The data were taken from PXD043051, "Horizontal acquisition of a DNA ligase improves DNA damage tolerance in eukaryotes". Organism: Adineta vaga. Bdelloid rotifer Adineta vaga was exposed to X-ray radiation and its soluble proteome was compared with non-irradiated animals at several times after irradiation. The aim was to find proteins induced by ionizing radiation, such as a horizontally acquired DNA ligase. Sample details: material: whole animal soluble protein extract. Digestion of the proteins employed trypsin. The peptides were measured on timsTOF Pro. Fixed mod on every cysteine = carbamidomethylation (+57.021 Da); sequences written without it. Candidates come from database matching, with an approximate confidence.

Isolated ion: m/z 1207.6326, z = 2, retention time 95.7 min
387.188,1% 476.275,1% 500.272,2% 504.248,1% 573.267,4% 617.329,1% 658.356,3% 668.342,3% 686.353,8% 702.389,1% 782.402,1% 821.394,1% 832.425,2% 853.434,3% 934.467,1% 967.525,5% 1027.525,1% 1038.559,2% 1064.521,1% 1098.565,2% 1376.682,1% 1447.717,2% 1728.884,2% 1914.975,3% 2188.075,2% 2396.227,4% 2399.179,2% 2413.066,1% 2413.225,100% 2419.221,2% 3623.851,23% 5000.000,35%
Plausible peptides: {"EFNLLNAQTTALATEFQYAIR": "60%"}
Measured neutral mass: 2413.251 Da
Matched peaks: 1027.525 is y8+ | 1098.565 is y9+ | 504.248 is b4+ | 617.329 is b5+